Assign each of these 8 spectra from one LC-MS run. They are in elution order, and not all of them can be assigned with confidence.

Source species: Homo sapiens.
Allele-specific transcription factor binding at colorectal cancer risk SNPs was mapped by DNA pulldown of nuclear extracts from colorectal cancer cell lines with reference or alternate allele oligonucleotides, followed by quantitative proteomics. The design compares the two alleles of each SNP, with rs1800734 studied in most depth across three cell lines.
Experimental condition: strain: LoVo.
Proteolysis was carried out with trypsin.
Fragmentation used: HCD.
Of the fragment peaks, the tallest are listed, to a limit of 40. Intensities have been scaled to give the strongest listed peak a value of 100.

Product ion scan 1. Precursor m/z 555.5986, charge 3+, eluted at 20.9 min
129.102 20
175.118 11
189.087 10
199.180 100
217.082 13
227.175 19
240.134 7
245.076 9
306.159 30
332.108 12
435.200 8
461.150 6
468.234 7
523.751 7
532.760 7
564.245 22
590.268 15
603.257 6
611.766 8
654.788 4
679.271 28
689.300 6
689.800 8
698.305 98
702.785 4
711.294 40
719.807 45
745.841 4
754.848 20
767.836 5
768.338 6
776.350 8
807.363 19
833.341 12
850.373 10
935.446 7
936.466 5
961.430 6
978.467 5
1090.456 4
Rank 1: [Carbamyl]-IISEDEKKDEEMR (99%)
Labelled peaks:
a1 129.102
y1 175.118
SE-CO internal 189.087
SE internal 217.082
ED internal 245.076
y2 306.159
SED internal 332.108
y3 435.200
SEDE internal 461.150
y7++ 468.234
y8-H2O++ 523.751
y8++ 532.760
y4 564.245
y9++ 590.268
y10++ 654.788
y5 679.271
y11-H2O++ 689.300
y11-H2O++ iso1 689.800
y11++ 698.305
b12++ 745.841
y12++ 754.848
y6 807.363

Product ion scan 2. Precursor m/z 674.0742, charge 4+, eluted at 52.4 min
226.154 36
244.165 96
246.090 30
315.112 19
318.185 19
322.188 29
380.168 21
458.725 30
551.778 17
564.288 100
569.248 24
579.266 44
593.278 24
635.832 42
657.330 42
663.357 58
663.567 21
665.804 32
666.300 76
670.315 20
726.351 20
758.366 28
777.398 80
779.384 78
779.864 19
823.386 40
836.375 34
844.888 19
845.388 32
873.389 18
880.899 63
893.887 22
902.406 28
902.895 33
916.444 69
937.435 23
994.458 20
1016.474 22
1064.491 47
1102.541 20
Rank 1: [Carbamyl]-LAHGGQVNLDMEDHRDEDFVKPK (85%)
Labelled peaks:
y2-H2O 226.154
y2 244.165
y10++ 635.832
y13++ 823.386
y14++ 880.899
y15++ 937.435
y16++ 994.458

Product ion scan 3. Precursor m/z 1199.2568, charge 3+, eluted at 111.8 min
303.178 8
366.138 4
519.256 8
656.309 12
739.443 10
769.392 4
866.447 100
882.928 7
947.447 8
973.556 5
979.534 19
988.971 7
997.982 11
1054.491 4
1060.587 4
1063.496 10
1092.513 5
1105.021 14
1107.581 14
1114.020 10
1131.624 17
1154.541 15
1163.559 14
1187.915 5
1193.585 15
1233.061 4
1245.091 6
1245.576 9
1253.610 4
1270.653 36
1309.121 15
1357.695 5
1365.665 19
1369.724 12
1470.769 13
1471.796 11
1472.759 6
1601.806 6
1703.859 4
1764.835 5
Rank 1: GIELAVRPHSAPEYEDETMTVYQIPIHSEQR (99%)
Labelled peaks:
y2 303.178
y4 519.256
y5 656.309
b7 739.443
y6 769.392
y7 866.447
b16++ 882.928
b17++ 947.447
b9 973.556
y8 979.534
b18-H2O++ 988.971
b18++ 997.982
b19-H2O++ 1054.491
b10 1060.587
b19++ 1063.496
b20-H2O++ 1105.021
y9 1107.581
b20++ 1114.020
b11 1131.624
b21-H2O++ 1154.541
b21++ 1163.559
precursor-NH3+++ 1193.585
y20++ 1233.061
b22++ 1245.091
y10-NH3 1253.610
y10 1270.653
b23++ 1309.121
b24++ 1365.665
y11 1369.724
y12 1470.769
y13 1601.806
b16 1764.835

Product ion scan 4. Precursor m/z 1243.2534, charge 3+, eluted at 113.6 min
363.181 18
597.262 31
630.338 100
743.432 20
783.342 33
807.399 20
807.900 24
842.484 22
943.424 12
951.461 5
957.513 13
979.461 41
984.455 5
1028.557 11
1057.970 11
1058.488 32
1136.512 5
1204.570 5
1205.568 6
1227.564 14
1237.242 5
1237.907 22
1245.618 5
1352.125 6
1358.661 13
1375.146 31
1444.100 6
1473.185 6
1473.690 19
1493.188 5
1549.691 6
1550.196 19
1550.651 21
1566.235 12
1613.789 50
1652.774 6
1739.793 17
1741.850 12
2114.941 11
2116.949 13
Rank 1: LHSSGDWPVPQAHADTGETGAPSADSQADVIPAVMGR (90%)
Labelled peaks:
y3 363.181
b6 597.262
y6 630.338
y7 743.432
b7 783.342
y16++ 807.399
y16++ iso1 807.900
y8 842.484
b18++ 943.424
a9 951.461
y9 957.513
b9 979.461
y10 1028.557
b21++ 1057.970
b10-H2O 1058.488
b11 1204.570
b11 iso1 1205.568
precursor-H2O+++ 1237.242
y13 1358.661
y28++ 1375.146
y30++ 1473.185
b31++ 1549.691
b31++ iso1 1550.196
y31++ 1566.235
y16 1613.789
b17-NH3 1739.793
y18 1741.850
b21 2114.941

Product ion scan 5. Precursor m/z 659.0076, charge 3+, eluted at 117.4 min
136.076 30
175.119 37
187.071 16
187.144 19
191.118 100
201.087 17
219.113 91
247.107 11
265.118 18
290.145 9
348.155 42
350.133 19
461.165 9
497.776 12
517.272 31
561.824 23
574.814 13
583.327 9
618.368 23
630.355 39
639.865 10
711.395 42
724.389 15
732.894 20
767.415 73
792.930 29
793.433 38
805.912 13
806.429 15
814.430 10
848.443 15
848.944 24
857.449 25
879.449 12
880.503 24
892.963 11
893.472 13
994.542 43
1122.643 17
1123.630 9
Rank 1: [Carbamyl]-FAEYGEIKNIHLNLDR (99%)
Labelled peaks:
immonium Y 136.076
y1 175.119
GE internal 187.071
AE internal 201.087
y2 290.145
EYG internal 350.133
y8++ 497.776
y4 517.272
y9++ 561.824
y10++ 618.368
y5 630.355
y12++ 711.395
y6 767.415
y13++ 792.930
y13++ iso1 793.433
y14-H2O++ 848.443
y14-NH3++ 848.944
y14++ 857.449
y7 880.503
y15++ 892.963
y15++ iso1 893.472
y8 994.542
y9 1122.643

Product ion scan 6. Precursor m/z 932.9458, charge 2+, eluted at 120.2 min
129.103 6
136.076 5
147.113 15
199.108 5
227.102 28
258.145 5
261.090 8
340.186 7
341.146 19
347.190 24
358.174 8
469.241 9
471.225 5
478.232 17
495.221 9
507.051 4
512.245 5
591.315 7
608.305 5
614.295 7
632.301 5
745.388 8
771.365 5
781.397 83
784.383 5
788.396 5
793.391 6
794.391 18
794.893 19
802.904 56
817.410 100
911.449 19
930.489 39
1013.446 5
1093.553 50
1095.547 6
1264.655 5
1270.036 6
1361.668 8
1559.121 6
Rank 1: MEPENK[Carbamyl]YLPELMAEK (80%); or [Carbamyl]-MEPENKYLPELMAEK (15%)
The fragments leave the site open.
Labelled peaks under the best match:
y1-H2O 129.103
immonium Y 136.076
y1 147.113
EP-CO internal 199.108
EP internal 227.102
y2-H2O 258.145
b2 261.090
LPE internal 340.186
PEN internal 341.146
y3 347.190
PELM internal 471.225
y4 478.232
PENK[Carbamyl] internal 512.245
y5 591.315
PENK[Carbamyl]YL internal 788.396
y13-NH3++ 794.391
y13-NH3++ iso1 794.893
y13++ 802.904
y7 817.410
y8 930.489
y9 1093.553
y10 1264.655
y11-NH3 1361.668

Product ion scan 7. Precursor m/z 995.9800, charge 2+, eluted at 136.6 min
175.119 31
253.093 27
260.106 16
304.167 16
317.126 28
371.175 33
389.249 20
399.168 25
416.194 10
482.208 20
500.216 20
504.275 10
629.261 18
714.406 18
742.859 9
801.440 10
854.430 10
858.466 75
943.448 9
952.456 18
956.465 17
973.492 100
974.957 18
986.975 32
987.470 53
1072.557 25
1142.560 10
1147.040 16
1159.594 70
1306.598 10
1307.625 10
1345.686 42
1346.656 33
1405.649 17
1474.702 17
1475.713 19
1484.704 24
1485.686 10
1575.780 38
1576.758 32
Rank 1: QMGVTEWSVN[Deamidated]GSPIDTLR (99%)
Labelled peaks:
y1 175.119
b2 260.106
b3 317.126
y3 389.249
b4-NH3 399.168
b4 416.194
b5-NH3 500.216
y4 504.275
b6-NH3 629.261
y6 714.406
y7 801.440
y8 858.466
y9-NH3 956.465
y9 973.492
precursor-H2O++ 986.975
precursor-NH3++ 987.470
y10 1072.557
y11-NH3 1142.560
y11 1159.594
y12 1345.686
y13 1474.702
y13 iso1 1475.713
y14 1575.780

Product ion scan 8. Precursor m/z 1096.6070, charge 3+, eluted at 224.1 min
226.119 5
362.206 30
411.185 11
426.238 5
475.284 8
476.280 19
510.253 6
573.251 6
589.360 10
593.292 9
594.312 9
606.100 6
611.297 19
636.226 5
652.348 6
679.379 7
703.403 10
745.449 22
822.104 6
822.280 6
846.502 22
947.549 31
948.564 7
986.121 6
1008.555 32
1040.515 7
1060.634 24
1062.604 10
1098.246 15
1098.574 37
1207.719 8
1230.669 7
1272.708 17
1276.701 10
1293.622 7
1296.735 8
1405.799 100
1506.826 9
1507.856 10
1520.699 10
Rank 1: VVYIFGPPVK[Carbamyl]EPPTDVTPTFLTTGVLSTLR (65%); or [Carbamyl]-VVYIFGPPVKEPPTDVTPTFLTTGVLSTLR (25%)
The fragments leave the site open.
Labelled peaks under the best match:
b3 362.206
PPTD internal 411.185
y4 476.280
PPTDV internal 510.253
y5 589.360
PPTDVT internal 611.297
b6 679.379
y13++ 703.403
y7 745.449
y8 846.502
y9 947.549
y19++ 1008.555
y10 1060.634
y13 1405.799